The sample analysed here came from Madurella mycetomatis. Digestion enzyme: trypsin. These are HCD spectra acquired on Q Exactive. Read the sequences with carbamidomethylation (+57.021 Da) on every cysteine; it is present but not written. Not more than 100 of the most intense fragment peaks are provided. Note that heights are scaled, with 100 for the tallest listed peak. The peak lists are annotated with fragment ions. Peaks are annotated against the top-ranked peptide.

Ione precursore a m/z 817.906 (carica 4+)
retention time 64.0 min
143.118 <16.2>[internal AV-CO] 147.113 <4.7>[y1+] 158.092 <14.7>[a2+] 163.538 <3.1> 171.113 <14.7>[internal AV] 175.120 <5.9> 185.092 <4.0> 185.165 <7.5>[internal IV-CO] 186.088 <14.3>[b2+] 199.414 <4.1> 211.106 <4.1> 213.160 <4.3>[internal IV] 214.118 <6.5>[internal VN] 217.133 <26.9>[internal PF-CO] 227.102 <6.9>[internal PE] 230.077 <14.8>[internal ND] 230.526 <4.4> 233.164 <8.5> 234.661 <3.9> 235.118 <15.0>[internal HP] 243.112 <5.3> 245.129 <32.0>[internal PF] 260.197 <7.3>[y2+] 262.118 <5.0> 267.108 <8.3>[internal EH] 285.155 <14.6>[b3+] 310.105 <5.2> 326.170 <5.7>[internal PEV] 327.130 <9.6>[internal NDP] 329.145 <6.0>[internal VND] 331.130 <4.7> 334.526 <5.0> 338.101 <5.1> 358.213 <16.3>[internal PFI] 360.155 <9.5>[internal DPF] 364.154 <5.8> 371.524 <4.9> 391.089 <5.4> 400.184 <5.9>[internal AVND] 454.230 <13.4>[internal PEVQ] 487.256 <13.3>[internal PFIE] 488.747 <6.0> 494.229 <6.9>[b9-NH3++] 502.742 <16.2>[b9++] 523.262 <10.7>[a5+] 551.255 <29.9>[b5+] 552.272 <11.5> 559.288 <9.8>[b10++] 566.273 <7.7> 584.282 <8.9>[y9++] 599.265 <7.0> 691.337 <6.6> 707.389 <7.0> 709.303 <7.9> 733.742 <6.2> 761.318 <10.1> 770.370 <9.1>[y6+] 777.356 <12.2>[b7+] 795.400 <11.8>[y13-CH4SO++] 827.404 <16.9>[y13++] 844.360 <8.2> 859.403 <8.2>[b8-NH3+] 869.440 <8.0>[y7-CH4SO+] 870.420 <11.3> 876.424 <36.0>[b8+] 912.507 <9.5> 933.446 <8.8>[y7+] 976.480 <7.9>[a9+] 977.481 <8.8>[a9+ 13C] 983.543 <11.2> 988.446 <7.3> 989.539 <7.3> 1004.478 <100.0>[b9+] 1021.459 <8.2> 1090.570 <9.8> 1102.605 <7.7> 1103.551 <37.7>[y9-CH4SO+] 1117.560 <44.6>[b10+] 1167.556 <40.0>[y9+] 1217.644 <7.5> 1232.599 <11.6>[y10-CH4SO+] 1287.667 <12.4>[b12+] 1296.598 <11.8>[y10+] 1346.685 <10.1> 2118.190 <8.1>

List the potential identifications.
{"NAVEHPEVQIVAVNDPFIEPHYAEYM(ox)LK": 0.99}

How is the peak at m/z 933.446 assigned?
m/z 933.446 corresponds to y7+, i.e. the last 7 residues (YAEYMLK), charge 1+.

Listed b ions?
b2, b3, b5, b7, b8, b9, b10 and b12.

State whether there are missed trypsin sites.
Missed cleavages: none.